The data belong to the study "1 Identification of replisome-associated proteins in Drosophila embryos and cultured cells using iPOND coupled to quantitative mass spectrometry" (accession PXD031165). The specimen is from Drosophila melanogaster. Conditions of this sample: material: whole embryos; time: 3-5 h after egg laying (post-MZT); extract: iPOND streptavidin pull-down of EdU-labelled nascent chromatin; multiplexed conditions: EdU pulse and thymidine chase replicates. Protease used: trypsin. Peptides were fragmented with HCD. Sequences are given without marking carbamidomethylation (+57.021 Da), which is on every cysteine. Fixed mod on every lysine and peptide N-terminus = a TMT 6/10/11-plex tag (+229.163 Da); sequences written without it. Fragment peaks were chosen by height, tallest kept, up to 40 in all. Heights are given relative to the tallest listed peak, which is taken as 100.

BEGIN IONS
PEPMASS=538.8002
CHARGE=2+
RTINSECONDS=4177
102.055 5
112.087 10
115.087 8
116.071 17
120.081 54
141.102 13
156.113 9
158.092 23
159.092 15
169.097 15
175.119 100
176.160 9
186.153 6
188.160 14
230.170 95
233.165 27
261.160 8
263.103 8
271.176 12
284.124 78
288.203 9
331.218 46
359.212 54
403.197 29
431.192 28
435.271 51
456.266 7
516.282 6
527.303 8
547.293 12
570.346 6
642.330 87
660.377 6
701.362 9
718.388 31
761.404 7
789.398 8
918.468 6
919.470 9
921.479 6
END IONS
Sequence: EPADFIR (confident)
Mods: only the fixed ones
Theoretical neutral mass: 1075.5865 Da
Intensity explained: 83%
Backbone bonds with an ion: 6 of 6
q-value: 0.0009
Protein match: RNA-binding protein 42 (Dmel\CG2931, Q9VND7)
Position in protein: 248-254
Species: Drosophila melanogaster
Residues the ladder does not order: none
Fragment ions: [(175.119, "y1"), (230.170, "cleaved tag"), (642.330, "b4"), (284.124, "int. PAD"), (359.212, "b1"), (120.081, "F immonium"), (435.271, "y3"), (331.218, "a1"), (718.388, "y6"), (431.192, "int. PADF"), (233.165, "int. FI-CO"), (158.092, "y1-NH3"), (169.097, "int. PA"), (141.102, "int. PA-CO"), (271.176, "y2-NH3"), (112.087, "R-NH3 immonium"), (288.203, "y2"), (701.362, "y6-NH3"), (527.303, "b3"), (261.160, "int. FI"), (789.398, "b5"), (263.103, "int. DF"), (761.404, "a5"), (456.266, "b2"), (102.055, "E immonium")]